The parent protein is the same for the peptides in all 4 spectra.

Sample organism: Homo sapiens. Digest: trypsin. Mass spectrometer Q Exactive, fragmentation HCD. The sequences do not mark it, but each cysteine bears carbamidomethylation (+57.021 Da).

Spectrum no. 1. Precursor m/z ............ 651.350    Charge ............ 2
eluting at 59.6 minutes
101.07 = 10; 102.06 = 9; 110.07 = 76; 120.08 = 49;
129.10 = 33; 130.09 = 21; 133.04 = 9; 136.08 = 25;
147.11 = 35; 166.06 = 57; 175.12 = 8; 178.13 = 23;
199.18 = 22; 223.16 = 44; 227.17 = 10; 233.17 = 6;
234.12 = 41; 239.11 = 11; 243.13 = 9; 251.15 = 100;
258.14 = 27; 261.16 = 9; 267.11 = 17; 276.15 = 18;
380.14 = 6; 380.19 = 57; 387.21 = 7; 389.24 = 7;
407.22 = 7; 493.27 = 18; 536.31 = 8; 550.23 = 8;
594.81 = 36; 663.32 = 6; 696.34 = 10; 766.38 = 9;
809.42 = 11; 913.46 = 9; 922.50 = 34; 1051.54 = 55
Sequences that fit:
1) LHELLCFLEK (prob. 99%)
Ion assignments: 251.15 = b2, 110.07 = immonium H, 380.19 = b3, 1051.54 = y8, 120.08 = immonium F, 223.16 = a2, 594.81 = y9^2, 147.11 = y1, 922.50 = y7, 129.10 = y1-H2O, 258.14 = y2-H2O, 199.18 = int(LL-CO), 130.09 = y1-NH3, 493.27 = b4, 276.15 = y2, 267.11 = int(HE), 239.11 = int(HE-CO), 809.42 = y6, 227.17 = int(LL), 696.34 = y5, 243.13 = int(EL), 913.46 = b7, 102.06 = immonium E, 261.16 = int(FL), 766.38 = b6, 133.04 = immonium C(cam), 550.23 = int(CFLE), 536.31 = y4, 389.24 = y3, 387.21 = int(LLC), 233.17 = int(FL-CO)

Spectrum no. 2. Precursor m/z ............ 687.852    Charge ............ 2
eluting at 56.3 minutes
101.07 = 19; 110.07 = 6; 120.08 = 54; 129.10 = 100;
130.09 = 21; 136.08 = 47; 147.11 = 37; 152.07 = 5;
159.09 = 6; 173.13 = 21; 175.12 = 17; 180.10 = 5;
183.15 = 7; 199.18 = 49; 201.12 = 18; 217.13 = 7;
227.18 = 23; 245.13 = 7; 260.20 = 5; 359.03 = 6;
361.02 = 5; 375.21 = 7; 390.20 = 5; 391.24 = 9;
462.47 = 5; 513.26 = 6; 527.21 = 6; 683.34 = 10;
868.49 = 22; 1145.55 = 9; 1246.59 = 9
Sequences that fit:
1) KTLDSFYEMLK (prob. 99%)
Ion assignments: 129.10 = y1-H2O, 120.08 = immonium F, 136.08 = immonium Y, 147.11 = y1, 130.09 = y1-NH3, 683.34 = y5, 1246.59 = y10, 391.24 = y3, 1145.55 = y9, 527.21 = int(SFYE), 260.20 = y2

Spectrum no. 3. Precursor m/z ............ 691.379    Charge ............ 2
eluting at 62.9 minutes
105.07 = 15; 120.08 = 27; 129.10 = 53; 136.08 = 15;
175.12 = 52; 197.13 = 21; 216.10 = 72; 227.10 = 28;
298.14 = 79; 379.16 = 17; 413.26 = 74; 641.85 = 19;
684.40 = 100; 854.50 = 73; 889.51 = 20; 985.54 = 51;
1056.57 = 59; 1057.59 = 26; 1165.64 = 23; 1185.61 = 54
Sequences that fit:
1) VPEAMGLPEAVLR (prob. 99%)
Ion assignments: 684.40 = y6, 298.14 = int(PEA), 854.50 = y8, 1056.57 = y10, 1185.61 = y11, 175.12 = y1, 985.54 = y9, 227.10 = int(PE), 197.13 = b2, 641.85 = y12^2

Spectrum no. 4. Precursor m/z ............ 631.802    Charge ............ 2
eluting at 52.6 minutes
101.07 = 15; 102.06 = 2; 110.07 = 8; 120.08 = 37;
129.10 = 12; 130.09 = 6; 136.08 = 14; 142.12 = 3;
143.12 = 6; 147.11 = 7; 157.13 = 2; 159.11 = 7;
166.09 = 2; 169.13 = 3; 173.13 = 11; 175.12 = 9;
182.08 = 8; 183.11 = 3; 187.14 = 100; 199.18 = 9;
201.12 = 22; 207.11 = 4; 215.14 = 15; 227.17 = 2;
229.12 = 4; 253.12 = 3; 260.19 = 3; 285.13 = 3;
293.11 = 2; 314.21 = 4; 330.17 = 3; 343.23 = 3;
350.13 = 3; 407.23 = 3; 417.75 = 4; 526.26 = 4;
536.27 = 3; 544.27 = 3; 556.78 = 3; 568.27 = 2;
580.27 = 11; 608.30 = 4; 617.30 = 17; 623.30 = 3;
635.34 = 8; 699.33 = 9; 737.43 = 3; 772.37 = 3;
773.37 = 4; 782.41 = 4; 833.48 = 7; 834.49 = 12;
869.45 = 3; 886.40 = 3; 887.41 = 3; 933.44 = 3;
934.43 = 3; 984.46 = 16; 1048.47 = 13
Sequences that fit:
1) TLDSFYEM[Oxidation]LK (prob. 99%)
Ion assignments: 187.14 = a2, 120.08 = immonium F, 201.12 = int(LD-CO), 984.46 = y8-CH4SO, 215.14 = b2, 136.08 = immonium Y, 1048.47 = y8, 129.10 = y1-H2O, 699.33 = y5, 635.34 = y5-CH4SO, 147.11 = y1, 130.09 = y1-NH3, 229.12 = int(LD), 782.41 = y6-CH4SO, 933.44 = y7, 343.23 = y3-CH4SO, 330.17 = b3, 536.27 = y4, 260.19 = y2, 623.30 = precursor-NH3^2, 350.13 = int(DSF), 407.23 = y3, 102.06 = immonium E, 293.11 = int(YE)

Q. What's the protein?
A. Inositol 1,4,5-trisphosphate receptor-interacting protein (ITPRIP, Q8IWB1).

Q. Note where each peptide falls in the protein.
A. LHELLCFLEK (458-467), VPEAMGLPEAVLR (484-496), KTLDSFYEMLK (515-525), TLDSFYEMLK (516-525).

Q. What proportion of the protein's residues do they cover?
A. A total of 34 of 547 residues (6%).